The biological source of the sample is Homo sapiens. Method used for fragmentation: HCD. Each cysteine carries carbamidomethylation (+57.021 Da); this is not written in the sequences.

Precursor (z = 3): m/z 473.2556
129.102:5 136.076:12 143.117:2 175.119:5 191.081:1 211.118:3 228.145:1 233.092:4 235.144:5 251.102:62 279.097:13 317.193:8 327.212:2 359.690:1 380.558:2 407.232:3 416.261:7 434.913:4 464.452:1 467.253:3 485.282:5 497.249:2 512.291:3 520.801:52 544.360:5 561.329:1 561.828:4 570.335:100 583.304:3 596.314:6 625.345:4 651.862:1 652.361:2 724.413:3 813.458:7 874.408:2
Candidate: DYVARPGDKVAAR (secure, 99%)
PTMs: none; Precursor error: -1.7 ppm; Matched intensity: 88%; Neutral mass: 1416.745 Da; Order not fixed by the main ion series: P6-D8
Assigned peaks: 175.119 y(1)+ +R, 317.193 y(3)+ +AA, 416.261 y(4)+ +V, 544.360 y(5)+ +K, 813.458 y(8)+ +PGD, 407.232 y(8)++, 485.282 y(9)++ +R, 520.801 y(10)++ +A, 570.335 y(11)++ +V, 380.558 y(11)+++, 651.862 y(12)++ +Y, 434.913 y(12)+++, 279.097 b(2)+ +DY, 874.408 b(8)+, 228.145 y(2)-H2O+, 512.291 y(10)-NH3++, 561.329 y(11)-H2O++, 561.828 y(11)-NH3++, 251.102 a(2)+, 467.253 precursor-H2O+++, 327.212 int. VAR, 136.076 imm Y